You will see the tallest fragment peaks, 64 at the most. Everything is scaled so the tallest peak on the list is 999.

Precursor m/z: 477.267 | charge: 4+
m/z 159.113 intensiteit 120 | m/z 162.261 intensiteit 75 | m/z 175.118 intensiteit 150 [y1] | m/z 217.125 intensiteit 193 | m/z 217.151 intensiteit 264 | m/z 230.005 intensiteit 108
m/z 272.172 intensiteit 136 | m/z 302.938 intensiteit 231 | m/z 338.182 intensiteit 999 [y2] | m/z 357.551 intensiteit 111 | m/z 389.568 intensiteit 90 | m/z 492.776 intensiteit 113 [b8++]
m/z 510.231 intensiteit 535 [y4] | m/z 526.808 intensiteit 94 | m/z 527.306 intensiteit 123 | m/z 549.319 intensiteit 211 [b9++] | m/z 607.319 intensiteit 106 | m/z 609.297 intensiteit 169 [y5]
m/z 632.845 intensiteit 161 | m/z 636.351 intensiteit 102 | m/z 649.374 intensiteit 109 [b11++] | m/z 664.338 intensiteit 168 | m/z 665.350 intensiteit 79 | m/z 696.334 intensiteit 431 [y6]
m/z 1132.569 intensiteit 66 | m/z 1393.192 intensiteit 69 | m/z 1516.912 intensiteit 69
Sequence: IKKDEKQNLLSVGDYR
Confidence: 90%
Molecular formula: C83H140N24O27
Explained intensity: 53%
Cleavages seen: 7 of 15
Species: Homo sapiens
Residues the ladder does not order: I1-N8, G13-D14

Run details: The biological source of the sample is Homo sapiens. Sample details: strain: HEK293; material: cells; extract: FLAG immunoprecipitation. Enzymatic digestion was performed using trypsin. Note that the data were acquired on Q Exactive HF with HCD fragmentation.